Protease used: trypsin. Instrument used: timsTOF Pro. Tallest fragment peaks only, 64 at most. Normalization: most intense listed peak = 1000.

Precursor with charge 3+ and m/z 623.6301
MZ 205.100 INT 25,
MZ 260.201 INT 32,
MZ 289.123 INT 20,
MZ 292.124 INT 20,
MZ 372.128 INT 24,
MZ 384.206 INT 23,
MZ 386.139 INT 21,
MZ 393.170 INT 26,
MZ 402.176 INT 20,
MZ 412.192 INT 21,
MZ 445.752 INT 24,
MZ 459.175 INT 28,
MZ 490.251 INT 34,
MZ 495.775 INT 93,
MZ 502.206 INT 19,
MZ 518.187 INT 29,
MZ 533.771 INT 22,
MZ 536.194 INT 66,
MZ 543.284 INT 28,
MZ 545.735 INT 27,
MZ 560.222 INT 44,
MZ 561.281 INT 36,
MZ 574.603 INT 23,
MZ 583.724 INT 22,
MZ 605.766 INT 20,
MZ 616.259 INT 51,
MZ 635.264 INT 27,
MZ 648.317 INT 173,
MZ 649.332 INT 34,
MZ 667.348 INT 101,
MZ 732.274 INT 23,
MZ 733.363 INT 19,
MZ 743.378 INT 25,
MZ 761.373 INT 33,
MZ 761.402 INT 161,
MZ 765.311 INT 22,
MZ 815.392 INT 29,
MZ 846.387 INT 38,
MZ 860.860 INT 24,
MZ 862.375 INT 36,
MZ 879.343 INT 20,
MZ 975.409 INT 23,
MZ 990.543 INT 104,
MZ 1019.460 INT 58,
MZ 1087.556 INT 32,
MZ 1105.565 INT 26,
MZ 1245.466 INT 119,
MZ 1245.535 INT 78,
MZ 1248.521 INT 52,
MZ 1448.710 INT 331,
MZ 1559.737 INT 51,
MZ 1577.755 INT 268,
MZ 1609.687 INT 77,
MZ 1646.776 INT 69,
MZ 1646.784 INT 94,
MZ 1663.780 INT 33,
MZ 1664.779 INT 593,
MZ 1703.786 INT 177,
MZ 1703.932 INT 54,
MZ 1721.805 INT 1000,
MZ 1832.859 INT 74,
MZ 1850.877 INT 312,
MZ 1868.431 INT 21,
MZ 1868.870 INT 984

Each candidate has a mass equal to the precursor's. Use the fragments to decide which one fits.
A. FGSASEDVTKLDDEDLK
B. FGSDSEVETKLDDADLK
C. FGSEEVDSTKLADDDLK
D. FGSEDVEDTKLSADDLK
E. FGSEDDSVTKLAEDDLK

D fits best. Matched b and y ion counts: 7 for A, 8 for B, 10 for C, 19 for D and 11 for E.

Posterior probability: 0.99
Marked peaks: 205.100 is b2; 260.201 is y2; 292.124 is b3; 490.251 is y4; 495.775 is y9²⁺; 518.187 is b5-H2O; 536.194 is b5; 543.284 is y5-H2O; 545.735 is b10-H2O²⁺; 561.281 is y5; 574.603 is y16³⁺; 635.264 is b6; 648.317 is y6; 667.348 is y12²⁺; 761.402 is y7; 879.343 is b8; 990.543 is y9; 1087.556 is y10-H2O; 1105.565 is y10; 1448.710 is y13; 1559.737 is y14-H2O; 1577.755 is y14; 1609.687 is b15; 1646.776 is y15-H2O; 1664.779 is y15; 1703.786 is y16-H2O; 1721.805 is y16; 1868.870 is p